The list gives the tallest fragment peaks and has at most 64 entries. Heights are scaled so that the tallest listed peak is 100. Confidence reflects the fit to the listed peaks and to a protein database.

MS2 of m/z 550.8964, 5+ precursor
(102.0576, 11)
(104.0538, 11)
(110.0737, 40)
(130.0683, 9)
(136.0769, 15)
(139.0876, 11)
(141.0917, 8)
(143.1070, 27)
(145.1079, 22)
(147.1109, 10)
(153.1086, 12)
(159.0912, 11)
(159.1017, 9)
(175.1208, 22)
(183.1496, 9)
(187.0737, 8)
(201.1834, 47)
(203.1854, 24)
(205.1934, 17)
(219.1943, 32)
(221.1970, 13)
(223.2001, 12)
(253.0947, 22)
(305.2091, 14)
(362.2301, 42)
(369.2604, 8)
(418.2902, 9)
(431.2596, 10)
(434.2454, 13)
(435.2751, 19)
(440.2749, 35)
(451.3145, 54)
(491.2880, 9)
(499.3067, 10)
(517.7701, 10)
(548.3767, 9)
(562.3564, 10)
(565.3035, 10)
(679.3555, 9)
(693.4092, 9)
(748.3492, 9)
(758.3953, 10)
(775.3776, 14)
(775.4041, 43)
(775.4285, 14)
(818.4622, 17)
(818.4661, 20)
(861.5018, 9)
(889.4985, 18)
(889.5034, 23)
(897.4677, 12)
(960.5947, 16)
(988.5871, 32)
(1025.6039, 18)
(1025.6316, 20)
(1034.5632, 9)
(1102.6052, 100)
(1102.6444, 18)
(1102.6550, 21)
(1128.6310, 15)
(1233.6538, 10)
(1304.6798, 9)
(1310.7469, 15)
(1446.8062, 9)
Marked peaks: y1+ +K(itraq8) 451.3145, y5+ 897.4677, y6++ +H 517.7701, b1+ +(itraq8)-E 434.2454, b4+ +RVE 818.4661, b5+ +A 889.5034, b6+ +V 988.5871, b7+ +N 1102.6052, b8+ +M 1233.6538, b9+ +A 1304.6798, y7-H2O++ 565.3035, a2+ 562.3564, a5+ 861.5018, imm. M 104.0538, imm. H 110.0737, whole tag 305.2091
Top hit: (itraq8)-ERVEAVNMAEGIIHDTETK(itraq8)
Estimated confidence: 99%
Competing matches: none found
Modifications: an iTRAQ 8-plex tag on the N-terminus and an iTRAQ 8-plex tag on K19
Molecular formula: C103[13C]14H196N32[15N]2O39S
Share of listed intensity explained: 32%
Bonds covered: 10 of 18
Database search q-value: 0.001
Precursor neutral mass: 2749.446 Da
Residues whose order the peaks leave open: R2-E4, E10-I13, D15-T18

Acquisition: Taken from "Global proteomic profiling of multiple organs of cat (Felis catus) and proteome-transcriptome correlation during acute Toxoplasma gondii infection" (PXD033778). Species: Felis catus. Conditions of this sample: time: 7 days post-infection. Protein digestion was performed with trypsin. MS/MS acquired on TripleTOF 5600.